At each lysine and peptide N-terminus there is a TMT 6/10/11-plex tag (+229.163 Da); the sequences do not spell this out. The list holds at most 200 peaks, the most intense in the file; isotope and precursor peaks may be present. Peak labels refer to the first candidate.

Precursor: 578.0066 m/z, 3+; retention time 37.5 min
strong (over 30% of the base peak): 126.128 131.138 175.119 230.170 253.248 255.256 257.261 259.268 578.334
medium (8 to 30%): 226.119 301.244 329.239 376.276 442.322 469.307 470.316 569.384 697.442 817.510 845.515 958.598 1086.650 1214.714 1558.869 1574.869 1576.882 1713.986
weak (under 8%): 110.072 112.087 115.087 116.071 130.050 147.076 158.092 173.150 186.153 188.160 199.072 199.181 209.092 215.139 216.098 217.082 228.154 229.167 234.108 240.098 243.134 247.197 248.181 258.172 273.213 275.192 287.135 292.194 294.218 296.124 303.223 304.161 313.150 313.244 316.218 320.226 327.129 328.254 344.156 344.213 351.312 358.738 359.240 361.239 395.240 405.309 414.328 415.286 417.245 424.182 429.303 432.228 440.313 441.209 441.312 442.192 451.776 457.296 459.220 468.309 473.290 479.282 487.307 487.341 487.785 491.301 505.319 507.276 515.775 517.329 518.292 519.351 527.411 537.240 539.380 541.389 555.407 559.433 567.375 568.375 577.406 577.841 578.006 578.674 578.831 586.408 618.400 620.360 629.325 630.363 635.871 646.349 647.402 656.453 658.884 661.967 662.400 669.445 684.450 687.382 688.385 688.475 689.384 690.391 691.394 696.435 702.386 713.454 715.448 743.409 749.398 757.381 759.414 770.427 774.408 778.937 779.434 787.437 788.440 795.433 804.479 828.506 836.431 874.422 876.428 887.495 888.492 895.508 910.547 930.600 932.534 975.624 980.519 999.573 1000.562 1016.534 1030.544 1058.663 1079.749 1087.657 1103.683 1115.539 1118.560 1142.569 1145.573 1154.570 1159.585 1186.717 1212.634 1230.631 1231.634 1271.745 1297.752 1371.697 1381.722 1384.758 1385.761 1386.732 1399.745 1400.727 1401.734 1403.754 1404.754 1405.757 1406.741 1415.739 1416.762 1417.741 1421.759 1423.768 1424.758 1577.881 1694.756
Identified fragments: Imm-R-NH3 at 112.087; tag reporter at 126.128; tag reporter at 131.138; y1-NH3 at 158.092; y1 at 175.119; tag ion at 230.170; y2-NH3 at 287.135; b1++ at 294.218; y2 at 304.161; b2++ at 358.738; b2++ isotope at 359.240; y3 at 417.245; y4 at 518.292; a1 at 559.433; prec+++ at 578.006; y5-NH3 at 629.325; y5 at 646.349; a2 at 688.475; y6-NH3 at 757.381; y6 at 774.408; b3 at 845.515; y7 at 887.495; y7 isotope at 888.492; a4 at 930.600; b4 at 958.598; y8 at 1016.534; a5 at 1058.663; b5 at 1086.650; b5 isotope at 1087.657; y9 at 1145.573; a6 at 1186.717; b6 at 1214.714; b7-H2O at 1297.752
Sequence: KEELQQTIER
Confidence in the match: 90%
PTMs: only the fixed ones | Elemental formula: C69[13C]8H132N18[15N]2O24 | Calculated mass: 1730.9932 Da | Matched intensity: 26% | Protein: Thioredoxin h (trxh, Q9AR82) | Residues: 104-113 | Organism: Pisum sativum | Measured neutral mass: 1730.998 Da

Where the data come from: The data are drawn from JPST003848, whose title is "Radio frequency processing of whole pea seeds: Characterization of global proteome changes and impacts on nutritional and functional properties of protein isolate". The sample was taken from Lathyrus oleraceus subsp. oleraceus. Experimental condition: material: seed protein isolate. The protease here was trypsin. For these measurements the instrument was Q Exactive.